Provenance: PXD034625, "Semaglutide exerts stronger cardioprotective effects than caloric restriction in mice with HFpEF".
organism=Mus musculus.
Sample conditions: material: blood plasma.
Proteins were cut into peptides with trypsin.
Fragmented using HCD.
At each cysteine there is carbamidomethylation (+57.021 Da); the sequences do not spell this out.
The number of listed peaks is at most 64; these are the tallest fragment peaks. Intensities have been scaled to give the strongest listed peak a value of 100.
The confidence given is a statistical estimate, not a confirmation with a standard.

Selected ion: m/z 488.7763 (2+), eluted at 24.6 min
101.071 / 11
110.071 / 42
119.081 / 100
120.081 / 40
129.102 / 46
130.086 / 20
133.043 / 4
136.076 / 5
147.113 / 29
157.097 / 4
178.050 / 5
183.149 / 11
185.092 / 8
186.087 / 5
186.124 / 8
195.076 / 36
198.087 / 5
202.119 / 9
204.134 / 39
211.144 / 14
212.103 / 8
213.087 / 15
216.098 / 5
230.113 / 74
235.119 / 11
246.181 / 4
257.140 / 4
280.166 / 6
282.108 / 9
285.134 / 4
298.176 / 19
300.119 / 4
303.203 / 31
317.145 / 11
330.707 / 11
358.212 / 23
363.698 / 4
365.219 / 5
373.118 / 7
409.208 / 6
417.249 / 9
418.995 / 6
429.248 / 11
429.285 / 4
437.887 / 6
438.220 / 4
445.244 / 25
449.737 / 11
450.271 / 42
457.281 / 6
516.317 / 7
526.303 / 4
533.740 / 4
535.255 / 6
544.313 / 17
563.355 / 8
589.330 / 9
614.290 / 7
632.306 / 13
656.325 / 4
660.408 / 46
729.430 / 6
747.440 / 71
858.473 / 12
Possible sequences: {"TQSPIFVGK": "about even, 50%", "TQSPLFVGK": "about even, 50%"}
Matched peaks (top candidate): b2 (230.11); y7 (747.44); y1-H2O (129.10); y6 (660.41); y4 (450.27); imm. F (120.08); y2 (204.13); y3 (303.20); y1 (147.11); internal SPIF (445.24); internal PIF (358.21); y1-NH3 (130.09); internal SPI (298.18); b2-NH3 (213.09); internal PI (211.14); y8-NH3 (858.47); internal PI-CO (183.15); b3 (317.15); imm. Q (101.07); y6++ (330.71); y8-H2O++ (429.25); internal IFVG (417.25); a2 (202.12); y5 (563.36); y2-H2O (186.12); b2-H2O (212.10); internal SP (185.09); y7-H2O (729.43); internal PIFV (457.28); internal SPI-H2O (280.17); y7-H2O++ (365.22); internal QS (216.10); internal QS-H2O (198.09); internal VG (157.10); b3-NH3 (300.12)